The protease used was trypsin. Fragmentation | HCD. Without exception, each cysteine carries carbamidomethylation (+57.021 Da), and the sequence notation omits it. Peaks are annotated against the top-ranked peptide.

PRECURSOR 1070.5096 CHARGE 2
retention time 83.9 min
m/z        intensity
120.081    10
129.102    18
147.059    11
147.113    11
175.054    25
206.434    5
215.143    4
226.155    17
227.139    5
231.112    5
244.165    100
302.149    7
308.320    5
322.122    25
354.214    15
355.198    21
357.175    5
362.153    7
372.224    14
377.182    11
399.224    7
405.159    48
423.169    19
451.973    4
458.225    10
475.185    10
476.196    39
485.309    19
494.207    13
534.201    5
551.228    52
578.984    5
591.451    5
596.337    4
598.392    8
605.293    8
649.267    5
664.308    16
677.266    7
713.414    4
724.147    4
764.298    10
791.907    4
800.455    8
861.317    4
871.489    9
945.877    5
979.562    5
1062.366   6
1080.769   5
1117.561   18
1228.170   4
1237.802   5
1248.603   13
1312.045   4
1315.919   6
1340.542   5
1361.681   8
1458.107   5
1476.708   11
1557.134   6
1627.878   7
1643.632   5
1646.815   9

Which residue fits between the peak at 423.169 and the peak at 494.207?
The two peaks differ by 71.038; this matches alanine (A), residue mass 71.037.

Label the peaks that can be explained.
y1+ 147.113, y2+ 244.165, y3+ 372.224, y4+ 485.309, y5+ 598.392, y6+ 713.414, y7+ 800.455, y8+ 871.489, y10+ 1117.561, y11+ 1248.603, y12+ 1361.681, y13+ 1476.708, y15+ 1646.815, b1+ 175.054, b2+ 322.122, b3+ 423.169, b4+ 494.207, b5+ 551.228, b6+ 664.308, y1-H2O+ 129.102, y2-H2O+ 226.155, y2-NH3+ 227.139, y3-H2O+ 354.214, y3-NH3+ 355.198, b3-H2O+ 405.159, b4-H2O+ 476.196, a1+ 147.059, int(AGID) 357.175, int(FTAG) 377.182, int(GIDL) 399.224, int(DLMD) 475.185, immonium F 120.081

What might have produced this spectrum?
* [Carbamyl]-MFTAGIDLMDMASDILQPK (0.99)

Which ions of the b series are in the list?
b1, b2, b3, b4, b5 and b6.

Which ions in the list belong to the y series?
y1, y2, y3, y4, y5, y6, y7, y8, y10, y11, y12, y13 and y15.